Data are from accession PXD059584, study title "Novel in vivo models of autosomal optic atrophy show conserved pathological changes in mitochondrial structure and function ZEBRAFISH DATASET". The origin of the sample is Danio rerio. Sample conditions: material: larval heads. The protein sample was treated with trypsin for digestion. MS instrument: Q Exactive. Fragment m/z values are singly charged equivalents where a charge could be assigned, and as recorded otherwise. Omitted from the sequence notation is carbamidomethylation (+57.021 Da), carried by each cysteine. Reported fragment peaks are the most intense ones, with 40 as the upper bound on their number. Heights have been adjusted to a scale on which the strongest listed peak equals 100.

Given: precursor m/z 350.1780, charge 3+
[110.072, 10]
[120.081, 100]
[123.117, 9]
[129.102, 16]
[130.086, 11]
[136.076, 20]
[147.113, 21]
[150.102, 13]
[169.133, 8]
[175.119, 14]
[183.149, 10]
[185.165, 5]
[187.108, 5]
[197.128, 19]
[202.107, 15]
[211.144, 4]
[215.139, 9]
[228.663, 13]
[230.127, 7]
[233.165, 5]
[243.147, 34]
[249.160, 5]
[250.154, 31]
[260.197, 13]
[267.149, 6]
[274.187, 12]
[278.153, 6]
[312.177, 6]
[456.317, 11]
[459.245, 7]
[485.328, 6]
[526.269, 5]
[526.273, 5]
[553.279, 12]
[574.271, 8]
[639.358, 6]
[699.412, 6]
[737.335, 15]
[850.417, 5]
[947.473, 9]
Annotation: imm(H) at 110.072, imm(F) at 120.081, imm(Y) at 136.076, y1 at 175.119, y3^2 at 230.127, y2 at 312.177, y3 at 459.245, y4 at 574.271, y5 at 737.335, y6 at 850.417, y7 at 947.473
Putative peptide: TPLYDFHR
Estimated confidence: confident, 99%
Also possible: none
Modified residues: none
Elemental formula: C49H69N13O13
Calculated mass: 1047.5138 Da
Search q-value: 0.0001
Protein: Aminomethyltransferase (amt, Q5XJA4)
Taxon: Danio rerio
Residues the ladder does not order: none